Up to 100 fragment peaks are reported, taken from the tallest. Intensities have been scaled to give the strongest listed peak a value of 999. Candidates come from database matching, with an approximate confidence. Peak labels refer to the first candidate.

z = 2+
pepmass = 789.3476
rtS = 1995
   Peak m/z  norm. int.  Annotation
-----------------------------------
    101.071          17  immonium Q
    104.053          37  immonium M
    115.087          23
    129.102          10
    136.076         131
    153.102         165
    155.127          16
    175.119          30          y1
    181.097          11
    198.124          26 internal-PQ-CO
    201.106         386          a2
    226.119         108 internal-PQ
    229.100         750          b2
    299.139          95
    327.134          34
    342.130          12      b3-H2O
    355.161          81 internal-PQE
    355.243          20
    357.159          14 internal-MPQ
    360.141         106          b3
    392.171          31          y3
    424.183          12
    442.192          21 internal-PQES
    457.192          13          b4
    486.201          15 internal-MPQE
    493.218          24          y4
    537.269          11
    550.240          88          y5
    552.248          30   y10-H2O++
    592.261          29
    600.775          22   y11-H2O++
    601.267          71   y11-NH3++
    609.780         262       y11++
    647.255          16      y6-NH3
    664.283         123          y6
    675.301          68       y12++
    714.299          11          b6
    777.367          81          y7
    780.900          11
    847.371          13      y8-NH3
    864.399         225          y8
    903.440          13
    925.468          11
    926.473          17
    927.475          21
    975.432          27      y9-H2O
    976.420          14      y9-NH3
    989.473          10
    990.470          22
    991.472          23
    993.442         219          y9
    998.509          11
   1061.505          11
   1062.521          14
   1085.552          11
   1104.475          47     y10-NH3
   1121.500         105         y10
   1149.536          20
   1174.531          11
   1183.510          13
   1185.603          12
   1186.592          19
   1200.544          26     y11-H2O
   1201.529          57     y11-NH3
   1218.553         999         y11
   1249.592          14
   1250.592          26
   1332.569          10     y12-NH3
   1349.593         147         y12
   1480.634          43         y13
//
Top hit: PMMPQESLNGTGC(+57.02)R (prob. 0.99)
Mods: carbamidomethylation on C13; Formula: C62H104N20O22S3; Monoisotopic mass: 1576.6796 Da; Precursor mass error: +0.7 ppm; Species: Homo sapiens; Stretches of unproven order: G12-C13

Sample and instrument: Sample from Homo sapiens. The protease used was trypsin. Ions fragmented via HCD.